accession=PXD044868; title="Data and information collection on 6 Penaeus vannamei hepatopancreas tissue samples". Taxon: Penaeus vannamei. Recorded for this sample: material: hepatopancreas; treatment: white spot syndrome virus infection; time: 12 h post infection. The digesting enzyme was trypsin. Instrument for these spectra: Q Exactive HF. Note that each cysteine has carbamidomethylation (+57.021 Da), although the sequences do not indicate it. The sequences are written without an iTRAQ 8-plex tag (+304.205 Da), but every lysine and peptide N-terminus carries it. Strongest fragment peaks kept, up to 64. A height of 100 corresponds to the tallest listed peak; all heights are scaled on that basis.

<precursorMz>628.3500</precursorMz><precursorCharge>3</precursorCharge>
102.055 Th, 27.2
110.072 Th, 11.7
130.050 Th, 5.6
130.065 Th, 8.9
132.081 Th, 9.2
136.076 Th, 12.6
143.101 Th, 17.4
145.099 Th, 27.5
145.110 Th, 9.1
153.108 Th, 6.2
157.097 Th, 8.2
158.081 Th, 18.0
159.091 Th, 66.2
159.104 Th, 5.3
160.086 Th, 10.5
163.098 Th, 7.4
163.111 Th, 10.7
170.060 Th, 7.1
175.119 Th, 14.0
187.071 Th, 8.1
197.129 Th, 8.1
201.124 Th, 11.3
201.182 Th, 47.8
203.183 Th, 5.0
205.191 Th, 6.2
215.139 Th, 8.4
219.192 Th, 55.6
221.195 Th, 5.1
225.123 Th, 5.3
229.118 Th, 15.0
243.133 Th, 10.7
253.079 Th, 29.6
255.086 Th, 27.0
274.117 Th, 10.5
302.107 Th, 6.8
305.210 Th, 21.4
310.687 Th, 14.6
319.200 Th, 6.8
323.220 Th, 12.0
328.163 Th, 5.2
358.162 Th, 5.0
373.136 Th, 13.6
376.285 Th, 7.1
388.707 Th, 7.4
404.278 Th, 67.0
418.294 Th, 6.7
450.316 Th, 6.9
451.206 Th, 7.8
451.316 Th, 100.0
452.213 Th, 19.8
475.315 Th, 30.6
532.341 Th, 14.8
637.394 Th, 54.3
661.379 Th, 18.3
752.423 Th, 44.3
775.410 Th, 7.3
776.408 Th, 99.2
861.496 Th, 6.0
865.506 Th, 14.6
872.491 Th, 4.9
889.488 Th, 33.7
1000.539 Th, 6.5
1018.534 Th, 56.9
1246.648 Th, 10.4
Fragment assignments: E immonium = 102.055, W immonium = 159.091, int(GE) = 187.071, int(DL-CO) = 201.124, int(LE-CO) = 215.139, int(LE-H2O) = 225.123, int(DL) = 229.118, int(LE) = 243.133, cleaved tag = 305.210, y2-NH3++ = 310.687, y2++ = 319.200, int(EDL) = 358.162, int(AGED) = 373.136, a1 = 376.285, b1 = 404.278, y1 = 451.316, b2 = 475.315, b3 = 532.341, y2 = 637.394, b4 = 661.379, y3 = 752.423, b5 = 776.408, a6 = 861.496, y4 = 865.506, b6 = 889.488, b7 = 1018.534, b9 = 1246.648
Plausible peptides:
1) VAGEDLEIDWK - almost certain
Monoisotopic mass: 1882.0298 Da; Matched intensity: 62%; Cleavages seen: 10 of 10; Source protein: Calpain B (C7M84_022082, A0A3R7NE38); Protein's organism: Penaeus vannamei